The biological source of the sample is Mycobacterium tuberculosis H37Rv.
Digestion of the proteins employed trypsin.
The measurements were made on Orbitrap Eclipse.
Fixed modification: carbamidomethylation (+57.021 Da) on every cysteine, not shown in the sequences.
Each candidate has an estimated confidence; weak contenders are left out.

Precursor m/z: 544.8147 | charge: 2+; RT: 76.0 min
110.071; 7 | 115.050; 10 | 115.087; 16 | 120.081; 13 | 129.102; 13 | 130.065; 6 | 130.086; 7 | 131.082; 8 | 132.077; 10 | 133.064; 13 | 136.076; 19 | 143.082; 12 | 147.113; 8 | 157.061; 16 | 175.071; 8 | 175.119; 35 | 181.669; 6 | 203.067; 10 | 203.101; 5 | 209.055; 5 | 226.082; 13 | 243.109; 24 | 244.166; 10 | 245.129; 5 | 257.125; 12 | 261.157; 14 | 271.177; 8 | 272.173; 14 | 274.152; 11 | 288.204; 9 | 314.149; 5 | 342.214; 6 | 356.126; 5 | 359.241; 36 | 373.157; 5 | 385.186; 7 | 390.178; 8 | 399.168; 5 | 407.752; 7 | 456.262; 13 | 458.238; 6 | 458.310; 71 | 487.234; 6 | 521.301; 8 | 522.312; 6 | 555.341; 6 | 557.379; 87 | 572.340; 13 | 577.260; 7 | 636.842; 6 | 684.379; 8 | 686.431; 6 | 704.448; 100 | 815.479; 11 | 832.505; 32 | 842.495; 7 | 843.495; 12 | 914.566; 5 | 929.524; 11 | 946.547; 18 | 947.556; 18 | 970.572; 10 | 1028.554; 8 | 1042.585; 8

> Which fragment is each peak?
{"y6": 704.448, "y5": 557.379, "y4": 458.310, "y3": 359.241, "y1": 175.119, "y7": 832.505, "NQ internal": 243.109, "y8 iso1": 947.556, "y8": 946.547, "a2": 115.087, "F immonium": 120.081, "b3": 257.125, "b2": 143.082, "y7-NH3": 815.479, "y8-NH3": 929.524, "y2": 288.204, "NQF internal": 390.178, "y2-NH3": 271.177, "b4": 385.186, "y3-NH3": 342.214, "ANQ internal": 314.149}

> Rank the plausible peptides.
AANQFVVALR
Confidence: 0.99

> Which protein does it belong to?
L-serine dehydratase (sdaA, P9WGT5), residues 26 to 35.

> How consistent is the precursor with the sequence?
Compared with the calculated m/z (544.8142), the error amounts to +0.9 ppm.

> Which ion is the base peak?
The ion y6 gives the peak at m/z 704.448; it corresponds to the last 6 residues (FVVALR), charge 1+.